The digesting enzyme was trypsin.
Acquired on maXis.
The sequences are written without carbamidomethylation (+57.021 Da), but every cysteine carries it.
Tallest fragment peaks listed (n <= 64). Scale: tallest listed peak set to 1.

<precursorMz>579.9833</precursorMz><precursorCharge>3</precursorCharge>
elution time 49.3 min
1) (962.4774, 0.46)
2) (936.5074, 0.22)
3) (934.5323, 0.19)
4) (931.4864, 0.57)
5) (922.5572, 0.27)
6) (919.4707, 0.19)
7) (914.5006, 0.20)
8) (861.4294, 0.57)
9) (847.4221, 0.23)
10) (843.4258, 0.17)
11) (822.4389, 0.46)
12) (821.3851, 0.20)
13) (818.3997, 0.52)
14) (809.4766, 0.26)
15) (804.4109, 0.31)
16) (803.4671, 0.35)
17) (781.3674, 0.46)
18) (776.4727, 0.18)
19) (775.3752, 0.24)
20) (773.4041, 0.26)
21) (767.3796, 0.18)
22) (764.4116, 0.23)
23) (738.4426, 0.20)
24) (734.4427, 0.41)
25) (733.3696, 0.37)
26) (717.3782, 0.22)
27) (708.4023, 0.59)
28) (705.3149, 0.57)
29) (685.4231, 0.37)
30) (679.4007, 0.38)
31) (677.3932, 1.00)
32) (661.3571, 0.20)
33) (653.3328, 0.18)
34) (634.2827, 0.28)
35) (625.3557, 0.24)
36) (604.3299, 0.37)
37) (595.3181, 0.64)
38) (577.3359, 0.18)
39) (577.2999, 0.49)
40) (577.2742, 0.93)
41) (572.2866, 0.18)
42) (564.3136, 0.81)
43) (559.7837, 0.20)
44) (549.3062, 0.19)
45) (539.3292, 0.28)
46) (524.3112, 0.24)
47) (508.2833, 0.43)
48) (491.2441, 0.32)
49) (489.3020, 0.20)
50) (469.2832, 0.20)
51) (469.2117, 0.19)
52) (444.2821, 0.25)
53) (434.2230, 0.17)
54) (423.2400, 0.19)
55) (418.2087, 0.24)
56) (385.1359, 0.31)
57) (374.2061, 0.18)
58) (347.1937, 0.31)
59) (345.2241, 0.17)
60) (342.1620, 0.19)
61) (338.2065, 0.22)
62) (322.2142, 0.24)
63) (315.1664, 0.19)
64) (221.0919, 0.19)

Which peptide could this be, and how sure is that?
HLIEAIVTGAELGSAEK, 99%

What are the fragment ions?
y3 at 347.1937; y4 at 434.2230; y5 at 491.2441; b5 at 564.3136; y6 at 604.3299; b6 at 677.3932; y7 at 733.3696; b7 at 776.4727; y8 at 804.4109; y9-H2O at 843.4258; y9 at 861.4294; b9 at 934.5323; y10 at 962.4774

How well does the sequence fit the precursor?
From the calculated m/z, 579.9842, an error of -1.6 ppm follows.

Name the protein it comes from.
Conserved oligomeric Golgi complex subunit 1 (COG1, Q9FFF3), residues 367 to 383; number of other genes with the same peptide: 4.

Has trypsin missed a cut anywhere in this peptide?
No.